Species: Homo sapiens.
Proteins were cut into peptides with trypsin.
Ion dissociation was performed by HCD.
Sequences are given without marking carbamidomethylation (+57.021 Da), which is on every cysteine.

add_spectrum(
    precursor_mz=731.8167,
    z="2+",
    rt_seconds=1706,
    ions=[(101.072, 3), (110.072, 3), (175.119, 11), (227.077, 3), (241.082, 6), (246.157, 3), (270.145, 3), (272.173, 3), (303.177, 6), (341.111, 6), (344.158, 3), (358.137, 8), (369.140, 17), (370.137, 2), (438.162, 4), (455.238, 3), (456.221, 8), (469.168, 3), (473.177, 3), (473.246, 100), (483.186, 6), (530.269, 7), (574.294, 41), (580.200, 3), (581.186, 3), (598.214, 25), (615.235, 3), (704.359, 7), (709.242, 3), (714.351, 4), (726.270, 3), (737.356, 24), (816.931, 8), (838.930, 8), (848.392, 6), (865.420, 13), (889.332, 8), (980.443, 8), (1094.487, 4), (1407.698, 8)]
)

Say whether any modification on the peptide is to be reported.
Yes. Mods: cyclisation to pyroglutamate on the N-terminus.

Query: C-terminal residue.
Arginine, written R.

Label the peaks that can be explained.
y1 175.119 | y4 473.246 | y5 574.294 | y6 737.356 | y7 865.420 | y8 980.443 | y9 1094.487 | b2 241.082 | b3 369.140 | b4 483.186 | b5 598.214 | b6 726.270 | b7 889.332 | y4-H2O 455.238 | y4-NH3 456.221 | y7-NH3 848.392 | b5-H2O 580.200 | b5-NH3 581.186 | b6-NH3 709.242 | QND internal 358.137 | Q immonium 101.072

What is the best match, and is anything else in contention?
[-17.0265]-QEQNDQYTPSNR, probability 99%

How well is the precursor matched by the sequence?
Calculated m/z: 731.8133; error: +4.6 ppm.

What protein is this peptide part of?
Zinc finger protein 827 (ZNF827, Q17R98), residues 177 to 188.